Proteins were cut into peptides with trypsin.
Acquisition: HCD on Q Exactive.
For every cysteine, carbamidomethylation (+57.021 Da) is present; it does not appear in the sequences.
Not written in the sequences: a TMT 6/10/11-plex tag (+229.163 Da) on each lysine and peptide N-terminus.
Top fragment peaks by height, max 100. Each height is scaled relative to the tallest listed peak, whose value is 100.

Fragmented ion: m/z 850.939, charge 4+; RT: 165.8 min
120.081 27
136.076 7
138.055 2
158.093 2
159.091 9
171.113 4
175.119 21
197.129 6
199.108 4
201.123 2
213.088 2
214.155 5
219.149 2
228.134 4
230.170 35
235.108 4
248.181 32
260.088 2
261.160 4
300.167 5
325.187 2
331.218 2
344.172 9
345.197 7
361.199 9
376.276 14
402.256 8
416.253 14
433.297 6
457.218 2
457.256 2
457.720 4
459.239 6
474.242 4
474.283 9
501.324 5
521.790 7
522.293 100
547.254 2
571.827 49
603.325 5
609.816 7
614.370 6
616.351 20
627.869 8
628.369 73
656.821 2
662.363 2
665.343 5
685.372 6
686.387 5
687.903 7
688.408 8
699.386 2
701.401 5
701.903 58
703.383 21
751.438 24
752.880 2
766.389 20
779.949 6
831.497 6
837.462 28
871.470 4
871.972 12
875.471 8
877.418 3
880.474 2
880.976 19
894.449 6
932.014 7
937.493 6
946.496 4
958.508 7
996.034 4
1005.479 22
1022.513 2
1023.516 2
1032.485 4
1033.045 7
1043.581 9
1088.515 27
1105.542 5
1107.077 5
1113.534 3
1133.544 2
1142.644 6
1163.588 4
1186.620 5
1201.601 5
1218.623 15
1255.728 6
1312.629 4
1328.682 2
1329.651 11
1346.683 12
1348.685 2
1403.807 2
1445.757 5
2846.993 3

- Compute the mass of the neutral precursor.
  3399.727 Da, from (m/z − 1.00728) × 4.

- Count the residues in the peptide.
  24 residues.

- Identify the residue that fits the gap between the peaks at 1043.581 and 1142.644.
  The difference is 99.063, which corresponds to valine (V), residue mass 99.068.

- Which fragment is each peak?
  175.119  y_1 +R
361.199  y_2 +W
474.283  y_3 +I
603.325  y_4 +E
766.389  y_5 +Y
894.449  y_6 +Q
1022.513  y_7 +Q
345.197  b_1 +D
831.497  b_3 +KE
416.253  b_3^2
1043.581  b_5 +PD
522.293  b_5^2
1142.644  b_6 +V
571.827  b_6^2
1255.728  b_7 +L
628.369  b_7^2
701.903  b_8^2 +F
751.438  b_9^2 +V
779.949  b_10^2 +G
837.462  b_11^2 +D
880.976  b_12^2 +S
946.496  b_13^2 +M
996.034  b_14^2 +V
158.093  y_1-17
344.172  y_2-17
457.256  y_3-17
877.418  y_6-17
1005.479  y_7-17
1105.542  y_8-64
1218.623  y_9-64
1346.683  y_10-64
1445.757  y_11-64
871.972  b_12-18^2
937.493  b_13-18^2
213.088  int. PD
228.134  int. VQ
260.088  int. GDS
261.160  int. LF
699.386  int. KEPD
120.081  F immonium
136.076  Y immonium
159.091  W immonium
230.170  whole tag
1023.516  y_7 M+1

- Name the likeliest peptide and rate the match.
  DKEPDVLFVGDSMVQLM[Oxidation]QQYEIWR
Posterior probability: 0.98
Next best: none found

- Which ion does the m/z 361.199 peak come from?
  m/z 361.199 is due to y_2, that is, the last 2 residues (WR), charge 1+.

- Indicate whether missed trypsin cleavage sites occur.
  1; cleavage was missed after K2.

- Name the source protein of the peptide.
  Platelet-activating factor acetylhydrolase IB subunit alpha2 (PAFAH1B2, P68402), residues 37 to 60.

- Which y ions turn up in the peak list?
  y1, y2, y3, y4, y5, y6 and y7.